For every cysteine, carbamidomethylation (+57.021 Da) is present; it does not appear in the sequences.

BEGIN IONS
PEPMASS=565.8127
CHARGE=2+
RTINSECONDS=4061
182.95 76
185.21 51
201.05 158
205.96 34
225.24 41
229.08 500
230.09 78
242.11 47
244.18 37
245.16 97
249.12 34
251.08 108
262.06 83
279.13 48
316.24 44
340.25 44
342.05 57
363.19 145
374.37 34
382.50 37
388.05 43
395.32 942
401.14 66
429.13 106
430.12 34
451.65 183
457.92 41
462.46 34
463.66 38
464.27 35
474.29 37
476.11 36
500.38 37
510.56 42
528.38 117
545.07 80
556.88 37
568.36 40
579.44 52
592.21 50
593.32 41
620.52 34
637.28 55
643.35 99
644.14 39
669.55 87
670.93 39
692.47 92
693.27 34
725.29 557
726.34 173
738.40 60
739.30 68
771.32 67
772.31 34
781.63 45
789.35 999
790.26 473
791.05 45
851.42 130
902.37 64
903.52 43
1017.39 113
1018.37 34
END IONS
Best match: LDIPM(ox)AIVDK
Confidence: secure
Theoretical neutral mass: 1129.6053 Da
Error: +4.9 ppm
Bonds covered: 7 of 9
From protein: Ribose-phosphate pyrophosphokinase (prs, D6GSL8)
Residues: 187-196
Protein's organism: Filifactor alocis
Order not shown by the fragments: I7-V8, D9-K10
Assigned peaks: 201.05 [a2]; 229.08 [b2]; 245.16 [y2-NH3]; 262.06 [y2]; 342.05 [b3]; 395.32 [y7^2]; 451.65 [y8^2]; 474.29 [y4]; 528.38 [y5-NH3]; 545.07 [y5]; 568.36 [b5-H2O]; 692.47 [y6]; 771.32 [y7-H2O]; 789.35 [y7]; 790.26 [y7 iso1]; 851.42 [b8-H2O]; 902.37 [y8]; 903.52 [y8 iso1]; 1017.39 [y9]; 1018.37 [y9 iso1]

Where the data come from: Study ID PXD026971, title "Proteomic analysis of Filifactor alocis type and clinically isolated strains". Species: Filifactor alocis. Experimental condition: material: cells; medium: fastidious anaerobe agar; time: 3 days; extract: tryptic digest (PreOmics iST). For digestion, trypsin was used. The peptide ions were fragmented by HCD; the mass spectrometer was Orbitrap Fusion. Fragments were measured at unit resolution, so match them within 0.5 m/z.